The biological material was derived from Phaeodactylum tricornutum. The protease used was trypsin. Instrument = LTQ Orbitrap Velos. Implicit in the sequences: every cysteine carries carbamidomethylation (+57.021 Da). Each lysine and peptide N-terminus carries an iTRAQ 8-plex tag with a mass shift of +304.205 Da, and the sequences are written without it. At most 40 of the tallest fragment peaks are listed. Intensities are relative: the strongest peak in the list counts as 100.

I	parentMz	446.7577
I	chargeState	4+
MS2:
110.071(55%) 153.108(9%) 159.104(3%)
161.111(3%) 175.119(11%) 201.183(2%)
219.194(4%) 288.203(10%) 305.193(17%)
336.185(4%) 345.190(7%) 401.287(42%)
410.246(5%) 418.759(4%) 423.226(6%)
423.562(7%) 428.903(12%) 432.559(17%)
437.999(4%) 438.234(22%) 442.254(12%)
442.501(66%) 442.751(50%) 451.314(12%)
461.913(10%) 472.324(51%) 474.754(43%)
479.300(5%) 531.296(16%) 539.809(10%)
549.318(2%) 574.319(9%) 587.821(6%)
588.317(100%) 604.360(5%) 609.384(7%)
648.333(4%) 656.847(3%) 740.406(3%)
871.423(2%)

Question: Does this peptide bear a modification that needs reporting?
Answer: The answer is no.

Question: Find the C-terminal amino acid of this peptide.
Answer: The residue is arginine (R).

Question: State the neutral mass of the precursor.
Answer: Taking the proton mass 1.00728 off the m/z and then multiplying by 4 gives 1783.002 Da.

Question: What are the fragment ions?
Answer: y1 +R = 175.119, y2 +I = 288.203, y3 +L = 401.287, y4 +A = 472.324, y5 +H = 609.384, y5++ = 305.193, y7++ +IN = 418.759, b6++ = 474.754, b7++ +I = 531.296, b8++ +N = 588.317, b9++ +H = 656.847, b9+++ = 438.234, b10+++ +A = 461.913, y7-NH3++ = 410.246, b9-NH3++ = 648.333, b11-NH3++ = 740.406, parent-H2O++++ = 442.254, parent-NH3++++ = 442.501, imm. H = 110.071, parent-NH3++++ iso1 = 442.751

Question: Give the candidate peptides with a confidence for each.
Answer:
1. SGERVDINHALIR, probability 0.99